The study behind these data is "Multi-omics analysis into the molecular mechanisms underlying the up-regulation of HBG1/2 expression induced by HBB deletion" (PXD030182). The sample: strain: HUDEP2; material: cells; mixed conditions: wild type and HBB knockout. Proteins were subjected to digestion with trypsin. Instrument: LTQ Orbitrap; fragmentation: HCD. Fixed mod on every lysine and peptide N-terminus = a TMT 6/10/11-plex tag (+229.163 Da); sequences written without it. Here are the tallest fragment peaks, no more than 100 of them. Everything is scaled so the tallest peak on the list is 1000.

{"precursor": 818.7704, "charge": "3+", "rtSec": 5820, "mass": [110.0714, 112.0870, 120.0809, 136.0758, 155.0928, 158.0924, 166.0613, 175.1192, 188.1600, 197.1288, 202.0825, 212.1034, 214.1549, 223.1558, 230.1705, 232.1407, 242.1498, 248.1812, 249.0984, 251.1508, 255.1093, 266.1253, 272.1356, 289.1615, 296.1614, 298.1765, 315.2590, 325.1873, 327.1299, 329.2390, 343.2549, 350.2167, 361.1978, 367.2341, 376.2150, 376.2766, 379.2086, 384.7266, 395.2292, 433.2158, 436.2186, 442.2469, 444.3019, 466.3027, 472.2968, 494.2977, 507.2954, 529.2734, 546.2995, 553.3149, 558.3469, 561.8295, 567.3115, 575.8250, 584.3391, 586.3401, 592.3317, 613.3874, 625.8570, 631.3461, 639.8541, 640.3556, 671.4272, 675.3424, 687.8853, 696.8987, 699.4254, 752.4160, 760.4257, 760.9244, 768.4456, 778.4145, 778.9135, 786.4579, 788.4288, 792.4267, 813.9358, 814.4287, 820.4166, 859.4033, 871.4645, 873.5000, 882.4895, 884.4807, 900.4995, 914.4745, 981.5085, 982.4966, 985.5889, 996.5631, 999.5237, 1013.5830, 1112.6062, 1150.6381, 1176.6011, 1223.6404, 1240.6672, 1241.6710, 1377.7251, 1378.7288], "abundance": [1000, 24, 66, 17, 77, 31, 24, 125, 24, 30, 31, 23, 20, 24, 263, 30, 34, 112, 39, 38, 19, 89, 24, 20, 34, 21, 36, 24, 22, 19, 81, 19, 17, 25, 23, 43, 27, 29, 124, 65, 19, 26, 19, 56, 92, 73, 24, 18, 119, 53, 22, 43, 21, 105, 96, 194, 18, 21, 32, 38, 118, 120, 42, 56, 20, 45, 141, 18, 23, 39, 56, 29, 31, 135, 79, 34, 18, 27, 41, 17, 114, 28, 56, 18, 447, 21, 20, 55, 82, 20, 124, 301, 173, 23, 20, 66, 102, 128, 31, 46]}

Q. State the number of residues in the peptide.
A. Peptide length = 19 residues.

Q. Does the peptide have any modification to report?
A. Yes. On the peptide: oxidation on M12.

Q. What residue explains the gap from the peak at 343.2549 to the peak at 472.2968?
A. A difference of 129.0419 is observed; it matches glutamate (E), residue mass 129.0426.

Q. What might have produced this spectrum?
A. IENLSNLHQLQM[Oxidation]LELGSNR (prob. 99%)

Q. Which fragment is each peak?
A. 110.0714 -> imm(H) | 900.4995 -> b6 | 1013.5830 -> b7 | 230.1705 -> tag ion | 586.3401 -> b3 | 1112.6062 -> y10-CH4SO | 699.4254 -> b4 | 786.4579 -> b5 | 1241.6710 -> y11-CH4SO M+1 | 175.1192 -> y1 | 999.5237 -> y9-CH4SO | 640.3556 -> b9^2 M+1 | 546.2995 -> y5 | 639.8541 -> b9^2 | 871.4645 -> y8-CH4SO | 575.8250 -> b8^2 | 1240.6672 -> y11-CH4SO | 472.2968 -> b2 | 266.1253 -> internal-HQ | 985.5889 -> a7 | 343.2549 -> b1 | 788.4288 -> y7 | 433.2158 -> y4 | 882.4895 -> b6-H2O | 768.4456 -> b5-H2O | 675.3424 -> y6 | 1378.7288 -> y12-CH4SO M+1 | 671.4272 -> a4 | 760.9244 -> b11^2 M+1 | 631.3461 -> b9-NH3^2 | 251.1508 -> internal-LH | 315.2590 -> a1 | 242.1498 -> internal-QL | 158.0924 -> y1-NH3 | 1377.7251 -> y12-CH4SO | 202.0825 -> internal-SN | 379.2086 -> internal-LHQ | 223.1558 -> internal-LH-CO | 112.0870 -> imm(R-NH3) | 272.1356 -> y2-NH3 | 760.4257 -> b11^2 | 1150.6381 -> b8 | 558.3469 -> a3 | 567.3115 -> b8-NH3^2 | 289.1615 -> y2 | 996.5631 -> b7-NH3 | 214.1549 -> internal-QL-CO | 1176.6011 -> y10 | 687.8853 -> b10-NH3^2 | 444.3019 -> a2 | 529.2734 -> y5-NH3

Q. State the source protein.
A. Protein phosphatase 1 regulatory subunit 7 (PPP1R7, Q15435), residues 179 to 197.

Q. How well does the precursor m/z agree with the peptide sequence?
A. A theoretical m/z of 818.7706 puts the error at -0.2 ppm.

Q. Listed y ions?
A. y1, y2, y4, y5, y6, y7 and y10.